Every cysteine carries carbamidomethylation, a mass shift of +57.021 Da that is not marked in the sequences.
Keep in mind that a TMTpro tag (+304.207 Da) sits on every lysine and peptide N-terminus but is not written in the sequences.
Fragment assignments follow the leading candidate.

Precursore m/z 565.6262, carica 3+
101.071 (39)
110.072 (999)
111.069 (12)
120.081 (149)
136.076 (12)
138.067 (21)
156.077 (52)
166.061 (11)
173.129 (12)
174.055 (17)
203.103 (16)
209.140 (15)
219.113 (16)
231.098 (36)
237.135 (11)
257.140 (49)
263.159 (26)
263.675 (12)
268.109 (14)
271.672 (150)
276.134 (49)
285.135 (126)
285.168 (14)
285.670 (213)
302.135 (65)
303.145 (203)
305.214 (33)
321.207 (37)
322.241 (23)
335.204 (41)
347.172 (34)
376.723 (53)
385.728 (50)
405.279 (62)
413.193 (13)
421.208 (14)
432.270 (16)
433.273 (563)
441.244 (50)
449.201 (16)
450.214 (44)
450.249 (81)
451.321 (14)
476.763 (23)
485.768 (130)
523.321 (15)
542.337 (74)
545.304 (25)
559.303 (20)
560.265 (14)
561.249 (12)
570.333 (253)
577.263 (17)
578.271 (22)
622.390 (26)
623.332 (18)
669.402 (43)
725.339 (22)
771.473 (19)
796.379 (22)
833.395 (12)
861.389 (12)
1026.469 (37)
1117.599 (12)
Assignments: y2 at 303.15; y3 at 450.21; y4 at 578.27; y5 at 725.34; y6 at 796.38; y8 at 1026.47; b1 at 433.27; b2 at 570.33; b2 2+ at 285.67; b3 at 669.40; b3 2+ at 335.20; b4 2+ at 385.73; b5 2+ at 450.25; b6 2+ at 485.77; b7 at 1117.60; b7 2+ at 559.30; b8 2+ at 623.33; y2-H2O at 285.14; y4-H2O at 560.27; y4-NH3 at 561.25; b4-H2O 2+ at 376.72; b5-H2O 2+ at 441.24; b6-H2O 2+ at 476.76; a1 at 405.28; a2 at 542.34; int. TE-CO at 203.10; int. HV-CO at 209.14; int. AF at 219.11; int. TE at 231.10; int. HV at 237.14; int. FQ at 276.13; int. TEA at 302.14; int. AFQ at 347.17; int. QFH at 413.19; int. TEAF at 449.20; Q immonium at 101.07; H immonium at 110.07; F immonium at 120.08; intact tag at 305.21
Rank 1: QHVTEAFQFHF
Estimated confidence: 99%
Competing matches: n/a
Mods: only the fixed ones
Chemical formula: C74[13C]7H112N18[15N]2O20
Calculated mass: 1693.8537 Da
Mass error: +1.8 ppm
Bond coverage: 9 of 10
Source protein: D-3-phosphoglycerate dehydrogenase (PHGDH, O43175)
Location: 523-533
Taxon: Homo sapiens

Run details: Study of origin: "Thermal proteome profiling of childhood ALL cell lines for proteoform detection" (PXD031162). Source organism: Homo sapiens. The sample: material: cells; health: childhood B cell precursor acute lymphoblastic leukemia; extract: soluble protein after heat treatment; fraction: 55. Protease used: trypsin. Acquired on Q Exactive HF with HCD.